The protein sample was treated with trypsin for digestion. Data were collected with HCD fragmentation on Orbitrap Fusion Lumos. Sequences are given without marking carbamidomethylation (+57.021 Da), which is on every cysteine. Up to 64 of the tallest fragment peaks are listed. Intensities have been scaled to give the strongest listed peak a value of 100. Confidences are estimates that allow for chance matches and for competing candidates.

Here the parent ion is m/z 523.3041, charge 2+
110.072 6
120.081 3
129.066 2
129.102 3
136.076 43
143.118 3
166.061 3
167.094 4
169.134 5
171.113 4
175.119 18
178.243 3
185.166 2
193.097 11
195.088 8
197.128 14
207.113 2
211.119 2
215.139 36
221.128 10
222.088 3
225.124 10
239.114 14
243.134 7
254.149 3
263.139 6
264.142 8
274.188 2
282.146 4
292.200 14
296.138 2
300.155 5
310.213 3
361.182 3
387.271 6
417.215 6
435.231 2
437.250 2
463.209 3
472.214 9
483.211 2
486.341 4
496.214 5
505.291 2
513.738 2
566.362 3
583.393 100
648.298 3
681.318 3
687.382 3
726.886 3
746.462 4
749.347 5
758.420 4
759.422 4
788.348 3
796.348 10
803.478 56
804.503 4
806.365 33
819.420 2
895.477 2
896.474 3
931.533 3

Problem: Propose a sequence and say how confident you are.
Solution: EIGYPVIVR 0.99

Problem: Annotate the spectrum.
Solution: [(583.39, "y5"), (803.48, "y7"), (136.08, "imm(Y)"), (215.14, "a2"), (175.12, "y1"), (197.13, "internal PV"), (292.20, "y5++"), (225.12, "b2-H2O"), (243.13, "b2"), (417.22, "internal GYPV"), (387.27, "y3"), (300.16, "b3"), (169.13, "internal PV-CO"), (486.34, "y4"), (746.46, "y6"), (282.15, "b3-H2O"), (171.11, "internal IG"), (310.21, "internal PVI"), (566.36, "y5-NH3"), (143.12, "internal IG-CO"), (274.19, "y2")]

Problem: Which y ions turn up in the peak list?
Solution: y1, y2, y3, y4, y5, y6 and y7.

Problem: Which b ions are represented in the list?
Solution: b2 and b3.

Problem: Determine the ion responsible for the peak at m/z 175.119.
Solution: It is y1 at m/z 175.119: the last residue (R), charge 1+.